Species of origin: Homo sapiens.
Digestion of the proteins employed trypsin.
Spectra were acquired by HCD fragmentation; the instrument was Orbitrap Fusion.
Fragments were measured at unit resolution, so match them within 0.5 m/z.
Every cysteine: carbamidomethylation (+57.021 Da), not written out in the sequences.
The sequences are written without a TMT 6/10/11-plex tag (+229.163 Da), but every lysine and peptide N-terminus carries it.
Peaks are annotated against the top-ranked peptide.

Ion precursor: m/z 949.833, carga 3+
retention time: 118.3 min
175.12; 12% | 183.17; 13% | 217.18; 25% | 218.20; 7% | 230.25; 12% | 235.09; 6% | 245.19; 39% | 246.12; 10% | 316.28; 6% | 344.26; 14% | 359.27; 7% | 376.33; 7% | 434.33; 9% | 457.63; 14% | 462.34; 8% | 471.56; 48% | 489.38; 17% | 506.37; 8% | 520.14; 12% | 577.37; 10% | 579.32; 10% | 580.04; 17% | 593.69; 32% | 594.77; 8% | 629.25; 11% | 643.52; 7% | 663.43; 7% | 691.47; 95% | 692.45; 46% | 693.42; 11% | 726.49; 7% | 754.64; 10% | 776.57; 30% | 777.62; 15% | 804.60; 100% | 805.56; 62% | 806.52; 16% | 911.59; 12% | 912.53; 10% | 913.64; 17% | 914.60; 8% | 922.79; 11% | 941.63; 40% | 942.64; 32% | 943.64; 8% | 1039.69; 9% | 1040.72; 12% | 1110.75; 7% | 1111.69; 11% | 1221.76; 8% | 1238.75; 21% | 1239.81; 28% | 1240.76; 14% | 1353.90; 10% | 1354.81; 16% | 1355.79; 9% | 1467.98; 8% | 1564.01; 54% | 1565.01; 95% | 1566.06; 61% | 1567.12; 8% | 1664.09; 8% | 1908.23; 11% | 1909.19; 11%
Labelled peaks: 175.12 is y1 | 911.59 is y7 | 1039.69 is y8 | 1110.75 is y9 | 1238.75 is y10 | 1564.01 is y13 | 359.27 is b1 | 506.37 is b2 | 577.37 is b3 | 804.60 is b5 | 941.63 is b6 | 471.56 is b6++ | 520.14 is b7++ | 593.69 is b8++ | 1221.76 is y10-NH3 | 489.38 is b2-NH3 | 663.43 is a4 | 776.57 is a5 | 913.64 is a6 | 691.47 is y5 or b4 | 1353.90 is a10 or y11
First choice: EFANIHPFVPLDQAQGYQQLFR
Confidence: almost certain, 98%
Modified residues: only the fixed ones | Elemental formula: C130[13C]4H196N33[15N]O35 | Cleavages seen: 13 of 21 | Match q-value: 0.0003 | Protein: Glycine dehydrogenase (decarboxylating), mitochondrial (GLDC, P23378) | Location: 575-596 | Order not fixed by the main ion series: N4-I5, P10-D12, G16-F21